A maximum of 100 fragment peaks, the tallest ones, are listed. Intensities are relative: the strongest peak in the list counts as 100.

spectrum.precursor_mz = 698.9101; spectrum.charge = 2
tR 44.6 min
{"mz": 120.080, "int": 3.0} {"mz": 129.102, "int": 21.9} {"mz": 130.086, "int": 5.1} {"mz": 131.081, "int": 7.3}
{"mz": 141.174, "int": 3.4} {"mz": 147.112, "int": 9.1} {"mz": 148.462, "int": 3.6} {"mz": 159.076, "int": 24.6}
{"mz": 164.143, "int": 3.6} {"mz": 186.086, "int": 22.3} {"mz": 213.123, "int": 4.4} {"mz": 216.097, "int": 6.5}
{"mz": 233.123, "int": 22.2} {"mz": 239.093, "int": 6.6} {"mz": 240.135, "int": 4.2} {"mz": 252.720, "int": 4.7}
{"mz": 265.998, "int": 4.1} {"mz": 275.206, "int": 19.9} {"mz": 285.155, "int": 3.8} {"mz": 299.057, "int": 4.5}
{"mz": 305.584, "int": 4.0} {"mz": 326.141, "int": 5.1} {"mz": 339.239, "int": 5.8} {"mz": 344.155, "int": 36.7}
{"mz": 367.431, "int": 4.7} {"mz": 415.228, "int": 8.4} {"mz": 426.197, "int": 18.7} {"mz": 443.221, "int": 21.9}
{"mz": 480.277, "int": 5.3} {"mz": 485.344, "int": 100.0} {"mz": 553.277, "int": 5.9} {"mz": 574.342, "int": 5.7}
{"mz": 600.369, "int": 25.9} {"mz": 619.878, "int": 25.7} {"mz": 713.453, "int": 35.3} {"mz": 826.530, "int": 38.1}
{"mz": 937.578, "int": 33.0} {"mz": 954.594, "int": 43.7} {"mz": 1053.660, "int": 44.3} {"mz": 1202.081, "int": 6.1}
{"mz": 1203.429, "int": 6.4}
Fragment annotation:
* 147.112 = y1
* 275.206 = y2
* 485.344 = y4
* 600.369 = y5
* 713.453 = y6
* 826.530 = y7
* 954.594 = y8
* 1053.660 = y9
* 619.878 = y11²⁺
* 159.076 = b2
* 216.097 = b3
* 344.155 = b4
* 443.221 = b5
* 129.102 = y1-H2O
* 130.086 = y1-NH3
* 326.141 = b4-H2O
* 426.197 = b5-NH3
* 131.081 = a2
* 415.228 = a5
* 186.086 = internal GQ
* 285.155 = internal GQV
* 339.239 = internal PIK
What it could be:
1. SAGQVQLIDPIKK (confidence 99%)
Mods: none
Formula: C62H109N17O19
Calculated monoisotopic mass: 1395.8086 Da
Mass error: -2.1 ppm
Matched intensity: 80%
Cleavages seen: 10 of 12
From protein: WD repeat-containing protein 20 (WDR20, Q8TBZ3)
Precursor neutral mass: 1395.806 Da

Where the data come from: Sample: Homo sapiens. Fragmentation used: HCD.